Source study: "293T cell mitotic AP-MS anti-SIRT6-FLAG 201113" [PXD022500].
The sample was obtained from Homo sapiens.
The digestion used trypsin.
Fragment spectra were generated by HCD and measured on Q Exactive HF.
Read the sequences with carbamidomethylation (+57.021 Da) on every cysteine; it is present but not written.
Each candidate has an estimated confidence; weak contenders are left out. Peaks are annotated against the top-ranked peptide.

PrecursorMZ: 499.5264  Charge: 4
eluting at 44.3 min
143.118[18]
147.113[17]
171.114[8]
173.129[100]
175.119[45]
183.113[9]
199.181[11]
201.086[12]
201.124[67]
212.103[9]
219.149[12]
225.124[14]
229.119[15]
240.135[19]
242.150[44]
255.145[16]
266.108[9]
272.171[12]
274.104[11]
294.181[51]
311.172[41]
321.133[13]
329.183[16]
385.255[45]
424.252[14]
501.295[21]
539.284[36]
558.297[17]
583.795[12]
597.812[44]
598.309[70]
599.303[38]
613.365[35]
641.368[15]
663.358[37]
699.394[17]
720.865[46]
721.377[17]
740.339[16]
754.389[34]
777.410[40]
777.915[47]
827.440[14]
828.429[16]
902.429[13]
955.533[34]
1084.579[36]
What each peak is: 147.113 y1+; 294.181 y2+; 827.440 y6+; 955.533 y7+; 1084.579 y8+; 663.358 y10++; 720.865 y11++; 777.410 y12++; 242.150 b2+; 329.183 b3+; 597.812 y9-H2O++; 598.309 y9-NH3++; 225.124 b2-NH3+; 311.172 b3-H2O+; 424.252 b4-H2O+; 173.129 int(SL-CO); 183.113 int(SL-H2O); 201.124 int(SL); 229.119 int(LD); 777.915 y12++ M+1
Possible sequences:
#1 IQSLLDIQEKEFEKFK, probability 99%
PTMs: none; Elemental formula: C92H147N21O28; Calculated monoisotopic mass: 1994.0724 Da; Mass error: +2.0 ppm; Intensity explained: 59%; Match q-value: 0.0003; Observed mass: 1994.076 Da; Order taken from the database: I1-Q2, I7-Q8, E11-K14